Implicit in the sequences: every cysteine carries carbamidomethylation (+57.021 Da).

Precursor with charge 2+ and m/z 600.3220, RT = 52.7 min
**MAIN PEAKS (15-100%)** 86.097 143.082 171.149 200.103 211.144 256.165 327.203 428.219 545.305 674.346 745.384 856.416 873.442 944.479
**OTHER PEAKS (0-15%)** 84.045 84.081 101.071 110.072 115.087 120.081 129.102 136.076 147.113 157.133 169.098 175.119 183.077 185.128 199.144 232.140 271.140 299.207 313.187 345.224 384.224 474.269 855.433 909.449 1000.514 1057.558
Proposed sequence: AALAQAEAELGR, probability 0.99
Bonds covered: 10 of 11
Annotated peaks: 175.12 (y1), 232.14 (y2), 345.22 (y3), 474.27 (y4), 545.31 (y5), 674.35 (y6), 745.38 (y7), 873.44 (y8), 944.48 (y9), 1057.56 (y10), 143.08 (b2), 256.17 (b3), 327.20 (b4), 856.42 (y8-17), 428.22 (y8-18^2), 115.09 (a2), 299.21 (a4), 157.13 (int AL-28), 185.13 (int AL), 200.10 (int AQ), 271.14 (int AQA), 313.19 (int LAQ), 384.22 (int ALAQ), 84.05 (immonium E-18), 86.10 (immonium L/I), 101.07 (immonium Q)

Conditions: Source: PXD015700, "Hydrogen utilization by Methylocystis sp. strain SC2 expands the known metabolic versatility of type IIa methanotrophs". Taxon: Methylocystis hydrogenophila. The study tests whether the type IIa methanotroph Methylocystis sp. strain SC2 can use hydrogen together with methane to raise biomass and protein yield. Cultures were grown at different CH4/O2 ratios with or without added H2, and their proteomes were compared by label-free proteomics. Sample conditions: strain: SC2; material: cells. Peptides were generated by digestion with trypsin. MS used: Q Exactive.